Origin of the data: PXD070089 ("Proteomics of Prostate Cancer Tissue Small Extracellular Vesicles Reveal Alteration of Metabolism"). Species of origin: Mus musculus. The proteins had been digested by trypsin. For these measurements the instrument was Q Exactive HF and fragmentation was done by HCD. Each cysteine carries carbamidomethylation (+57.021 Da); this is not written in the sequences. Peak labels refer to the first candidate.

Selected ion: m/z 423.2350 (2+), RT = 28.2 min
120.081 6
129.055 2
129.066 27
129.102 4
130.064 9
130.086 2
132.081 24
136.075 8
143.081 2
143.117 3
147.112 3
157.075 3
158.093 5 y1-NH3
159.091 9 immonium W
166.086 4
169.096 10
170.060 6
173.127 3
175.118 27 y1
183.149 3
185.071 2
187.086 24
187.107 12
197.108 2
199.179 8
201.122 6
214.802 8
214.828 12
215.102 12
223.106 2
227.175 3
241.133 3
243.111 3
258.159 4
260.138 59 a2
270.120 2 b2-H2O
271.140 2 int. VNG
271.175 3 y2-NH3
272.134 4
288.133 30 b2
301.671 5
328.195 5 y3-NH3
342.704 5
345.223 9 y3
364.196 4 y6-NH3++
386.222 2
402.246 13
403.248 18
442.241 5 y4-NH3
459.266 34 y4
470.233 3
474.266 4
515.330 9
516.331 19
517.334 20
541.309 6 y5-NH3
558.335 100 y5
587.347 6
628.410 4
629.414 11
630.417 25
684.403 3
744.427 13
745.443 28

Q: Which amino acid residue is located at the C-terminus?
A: Arginine, R.

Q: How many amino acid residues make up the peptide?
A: The peptide is 7 residues long.

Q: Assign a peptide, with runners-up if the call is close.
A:
* TWVNGLR (confidence 99%)

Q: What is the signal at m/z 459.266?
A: The identity of the m/z 459.266 peak is y4: the last 4 residues (NGLR), charge 1+.

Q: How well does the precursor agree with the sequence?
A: Calculated m/z 423.2350 implies an error of -0.1 ppm.

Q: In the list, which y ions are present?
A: y1, y3, y4 and y5.